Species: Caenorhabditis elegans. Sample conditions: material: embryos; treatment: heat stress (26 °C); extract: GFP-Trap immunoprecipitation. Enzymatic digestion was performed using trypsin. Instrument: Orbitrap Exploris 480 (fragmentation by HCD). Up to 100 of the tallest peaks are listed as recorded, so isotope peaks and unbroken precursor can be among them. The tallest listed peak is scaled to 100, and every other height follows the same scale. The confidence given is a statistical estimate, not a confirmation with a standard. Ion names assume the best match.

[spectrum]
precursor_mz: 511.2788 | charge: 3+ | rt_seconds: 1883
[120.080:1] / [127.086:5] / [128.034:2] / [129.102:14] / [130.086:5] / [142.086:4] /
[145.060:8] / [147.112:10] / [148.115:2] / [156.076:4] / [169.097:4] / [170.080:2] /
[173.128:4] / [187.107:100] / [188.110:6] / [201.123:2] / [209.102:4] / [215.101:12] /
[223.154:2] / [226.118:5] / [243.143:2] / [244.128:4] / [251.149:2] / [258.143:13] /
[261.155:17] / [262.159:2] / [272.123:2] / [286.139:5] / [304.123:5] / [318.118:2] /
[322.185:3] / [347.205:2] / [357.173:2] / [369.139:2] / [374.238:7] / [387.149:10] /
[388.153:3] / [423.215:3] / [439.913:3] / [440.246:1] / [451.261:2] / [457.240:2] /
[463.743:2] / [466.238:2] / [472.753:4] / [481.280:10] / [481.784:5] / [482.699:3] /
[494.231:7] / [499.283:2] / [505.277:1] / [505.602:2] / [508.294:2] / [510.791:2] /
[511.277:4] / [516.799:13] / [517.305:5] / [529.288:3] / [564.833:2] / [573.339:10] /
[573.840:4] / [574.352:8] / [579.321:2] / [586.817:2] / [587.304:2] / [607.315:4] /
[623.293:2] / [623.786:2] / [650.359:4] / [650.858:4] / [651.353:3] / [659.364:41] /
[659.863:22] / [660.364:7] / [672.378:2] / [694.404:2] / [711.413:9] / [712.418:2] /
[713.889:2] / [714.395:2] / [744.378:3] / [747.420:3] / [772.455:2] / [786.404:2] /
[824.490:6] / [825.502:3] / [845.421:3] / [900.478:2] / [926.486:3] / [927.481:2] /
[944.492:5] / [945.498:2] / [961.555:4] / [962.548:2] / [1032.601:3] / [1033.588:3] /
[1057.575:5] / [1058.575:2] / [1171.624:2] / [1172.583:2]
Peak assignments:
147.112 y1+ +K
261.155 y2+ +N
374.238 y3+ +I
574.352 y5+ +TV
711.413 y6+ +H
824.490 y7+ +I
961.555 y8+ +H
481.280 y8++
1032.601 y9+ +A
516.799 y9++
573.339 y10++ +L
659.364 y11++ +D(cam)
439.913 y11+++
215.101 b2+ +DV
387.149 b3+ +D(cam)
129.102 y1-H2O+
130.086 y1-NH3+
243.143 y2-H2O+
244.128 y2-NH3+
347.205 y6-H2O++
564.833 y10-NH3++
650.359 y11-H2O++
650.858 y11-NH3++
369.139 b3-H2O+
187.107 a2+
505.277 p-H2O+++
505.602 p-NH3+++
511.277 p+++
173.128 internal TV-CO
201.123 internal TV
209.102 internal AH
223.154 internal HI-CO
251.149 internal HI
258.143 internal D(cam)L-CO
272.123 internal VD(cam)
286.139 internal D(cam)L
322.185 internal LAH
357.173 internal D(cam)LA
451.261 internal IHTV
494.231 internal D(cam)LAH
148.115 y1+ isotope
188.110 a2+ isotope
262.159 y2+ isotope
388.153 b3+ isotope
440.246 y11+++ isotope
481.784 y8++ isotope
517.305 y9++ isotope
573.840 y10++ isotope
659.863 y11++ isotope
660.364 y11++ 2nd isotope
712.418 y6+ isotope
Candidate: DVD(cam)LAHIHTVINK
Certainty: 0.90
PTMs: carbamidomethylation on D3; Molecular formula: C67H110N20O21; Theoretical neutral mass: 1530.8154 Da; Cleavages seen: 10 of 12; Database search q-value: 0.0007; Protein match: Stress-induced protein 1 (sip-1, Q20363); Residues: 104-116; Stretches of unproven order: D1-V2, T9-V10